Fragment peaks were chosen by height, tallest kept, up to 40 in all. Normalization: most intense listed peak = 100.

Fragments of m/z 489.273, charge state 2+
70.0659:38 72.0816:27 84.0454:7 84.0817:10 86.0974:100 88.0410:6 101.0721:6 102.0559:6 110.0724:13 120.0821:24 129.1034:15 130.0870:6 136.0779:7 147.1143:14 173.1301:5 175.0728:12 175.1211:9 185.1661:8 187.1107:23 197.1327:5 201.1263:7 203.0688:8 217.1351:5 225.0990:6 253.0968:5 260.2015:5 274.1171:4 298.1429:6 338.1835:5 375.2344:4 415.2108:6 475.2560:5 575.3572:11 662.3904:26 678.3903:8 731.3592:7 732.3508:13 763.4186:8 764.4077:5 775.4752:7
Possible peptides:
* DSLSSLVTR: very high
Elemental formula: C40H72N12O16 | Theoretical neutral mass: 976.5189 Da | Bonds covered: 4 of 8 | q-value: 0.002 | Organism: Homo sapiens | Peptide ends: one end was not made by the enzyme | Order taken from the database: D1-S2, S5-T8
Peak labels: {"175.12": "y1", "575.36": "y5", "662.39": "y6", "775.48": "y7", "203.07": "b2", "298.14": "b3-18", "88.04": "a1", "175.07": "a2", "173.13": "internal-SL-28", "201.13": "internal-SL", "72.08": "Imm-V", "86.10": "Imm-L/I"}

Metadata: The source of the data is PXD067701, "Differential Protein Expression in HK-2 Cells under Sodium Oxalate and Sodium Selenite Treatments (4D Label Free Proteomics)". Biological source: Homo sapiens. Sample conditions: strain: HK-2; material: cells. Digested with trypsin. Spectra were recorded on Q Exactive using HCD fragmentation.